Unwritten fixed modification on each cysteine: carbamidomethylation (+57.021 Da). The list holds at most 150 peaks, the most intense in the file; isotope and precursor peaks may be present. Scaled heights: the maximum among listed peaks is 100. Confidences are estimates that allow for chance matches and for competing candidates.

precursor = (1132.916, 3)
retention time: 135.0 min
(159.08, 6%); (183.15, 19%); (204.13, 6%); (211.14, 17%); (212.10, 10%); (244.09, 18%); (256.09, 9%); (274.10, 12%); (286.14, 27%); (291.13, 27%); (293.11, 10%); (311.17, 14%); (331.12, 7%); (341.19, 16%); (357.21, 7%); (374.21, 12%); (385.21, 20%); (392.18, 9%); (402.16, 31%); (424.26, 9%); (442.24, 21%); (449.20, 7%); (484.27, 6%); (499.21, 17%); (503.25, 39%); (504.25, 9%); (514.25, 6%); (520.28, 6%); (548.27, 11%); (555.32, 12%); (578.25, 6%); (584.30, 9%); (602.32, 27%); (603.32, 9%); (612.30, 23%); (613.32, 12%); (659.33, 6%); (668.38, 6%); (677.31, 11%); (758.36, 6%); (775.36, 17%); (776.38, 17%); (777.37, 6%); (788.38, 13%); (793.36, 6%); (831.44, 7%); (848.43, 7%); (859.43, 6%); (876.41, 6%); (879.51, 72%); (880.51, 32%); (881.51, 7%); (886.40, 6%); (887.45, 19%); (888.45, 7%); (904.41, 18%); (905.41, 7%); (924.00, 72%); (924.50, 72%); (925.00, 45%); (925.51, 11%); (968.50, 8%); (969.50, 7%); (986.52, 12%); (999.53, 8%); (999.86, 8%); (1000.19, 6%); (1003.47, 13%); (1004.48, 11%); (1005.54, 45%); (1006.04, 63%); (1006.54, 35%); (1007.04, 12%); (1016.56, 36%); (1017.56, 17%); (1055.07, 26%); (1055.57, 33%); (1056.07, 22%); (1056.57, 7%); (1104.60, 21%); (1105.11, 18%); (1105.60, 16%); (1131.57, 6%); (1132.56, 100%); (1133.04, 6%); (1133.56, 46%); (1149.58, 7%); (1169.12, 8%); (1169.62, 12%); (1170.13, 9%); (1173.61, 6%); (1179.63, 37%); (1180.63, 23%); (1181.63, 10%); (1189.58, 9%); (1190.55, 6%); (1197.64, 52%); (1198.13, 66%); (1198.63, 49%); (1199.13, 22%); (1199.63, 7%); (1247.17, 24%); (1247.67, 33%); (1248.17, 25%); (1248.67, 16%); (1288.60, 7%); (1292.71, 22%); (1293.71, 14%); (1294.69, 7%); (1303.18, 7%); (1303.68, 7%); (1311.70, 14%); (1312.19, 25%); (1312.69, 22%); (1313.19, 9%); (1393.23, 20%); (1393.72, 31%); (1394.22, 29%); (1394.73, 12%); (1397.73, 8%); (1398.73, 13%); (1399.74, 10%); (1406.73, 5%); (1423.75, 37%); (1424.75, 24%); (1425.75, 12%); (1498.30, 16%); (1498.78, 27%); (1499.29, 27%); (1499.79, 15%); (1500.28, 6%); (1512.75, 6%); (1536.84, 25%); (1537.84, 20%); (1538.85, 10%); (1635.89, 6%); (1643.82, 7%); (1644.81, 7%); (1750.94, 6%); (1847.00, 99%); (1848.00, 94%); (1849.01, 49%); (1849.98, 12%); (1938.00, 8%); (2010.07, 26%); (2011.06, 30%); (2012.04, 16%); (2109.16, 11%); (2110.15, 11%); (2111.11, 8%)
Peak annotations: [(159.08, "b2"), (183.15, "PI-CO internal"), (204.13, "y2"), (211.14, "PI internal"), (212.10, "PN internal"), (244.09, "DQ internal"), (256.09, "b3-H2O"), (274.10, "b3"), (286.14, "EVG internal"), (293.11, "YE internal"), (311.17, "PNV internal"), (331.12, "SDQ internal"), (341.19, "y3"), (374.21, "PIY internal"), (385.21, "VGEV internal"), (392.18, "YEV internal"), (402.16, "b4"), (424.26, "PNVI internal"), (442.24, "y4"), (449.20, "YEVG internal"), (499.21, "b5"), (503.25, "PIYE internal"), (504.25, "PIYE internal iso1"), (555.32, "y5"), (584.30, "a6"), (602.32, "PIYEV internal"), (603.32, "PIYEV internal iso1"), (612.30, "b6"), (668.38, "PNVIMI internal"), (775.36, "b7"), (876.41, "a8"), (879.51, "y8"), (880.51, "y8 iso1"), (881.51, "y8 iso2"), (886.40, "b8-H2O"), (904.41, "b8"), (905.41, "b8 iso1"), (924.00, "y16++"), (924.50, "y16++ iso1"), (925.00, "y16++ iso2"), (925.51, "y16++ iso3"), (999.53, "y9-NH3"), (1003.47, "b9"), (1004.48, "b9 iso1"), (1005.54, "y17++"), (1006.04, "y17++ iso1"), (1006.54, "y17++ iso2"), (1007.04, "y17++ iso3"), (1016.56, "y9"), (1017.56, "y9 iso1"), (1055.07, "y18++"), (1055.57, "y18++ iso1"), (1056.07, "y18++ iso2"), (1056.57, "y18++ iso3"), (1104.60, "y19++"), (1105.11, "y19++ iso1"), (1105.60, "y19++ iso2"), (1169.12, "y20++"), (1169.62, "y20++ iso1"), (1170.13, "y20++ iso2"), (1179.63, "y10"), (1180.63, "y10 iso1"), (1181.63, "y10 iso2"), (1197.64, "y21++"), (1198.13, "y21++ iso1"), (1198.63, "y21++ iso2"), (1199.13, "y21++ iso3"), (1247.17, "y22++"), (1247.67, "y22++ iso1"), (1248.17, "y22++ iso2"), (1248.67, "y22++ iso3"), (1288.60, "b12"), (1292.71, "y11"), (1293.71, "y11 iso1"), (1303.18, "y23-NH3++"), (1303.68, "y23-NH3++ iso1"), (1311.70, "y23++"), (1393.23, "y24++"), (1393.72, "y24++ iso1"), (1394.22, "y24++ iso2"), (1394.73, "y24++ iso3"), (1406.73, "y12-NH3"), (1423.75, "y12"), (1424.75, "y12 iso1"), (1425.75, "y12 iso2"), (1498.30, "y26++"), (1536.84, "y13"), (1537.84, "y13 iso1"), (1538.85, "y13 iso2"), (1635.89, "y14"), (1847.00, "y16"), (1848.00, "y16 iso1"), (1849.01, "y16 iso2"), (2010.07, "y17"), (2011.06, "y17 iso1")]
Peptide: ASDQPIYEVGEVVYPNVIMIYHPQVITHGK, probability 0.99
Modified residues: none
Molecular formula: C156H238N38O45S
Share of listed intensity explained: 76%
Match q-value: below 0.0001
Protein's organism: Aquifex aeolicus
Observed mass: 3395.726 Da
Residues whose order the peaks leave open: A1-S2, P15-N16, P23-V25, G29-K30

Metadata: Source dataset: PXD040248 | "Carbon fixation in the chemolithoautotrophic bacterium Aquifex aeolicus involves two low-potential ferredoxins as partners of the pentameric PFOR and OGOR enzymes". This sample is of Aquifex aeolicus origin. Sample details: strain: VF5; material: cells; medium: SME mineral medium with thiosulfate under H2/CO2; time: late exponential phase; extract: total protein extract (5% SDS), S-Trap digestion. The proteins were cleaved with trypsin. Instrument = Q Exactive; fragmentation = HCD.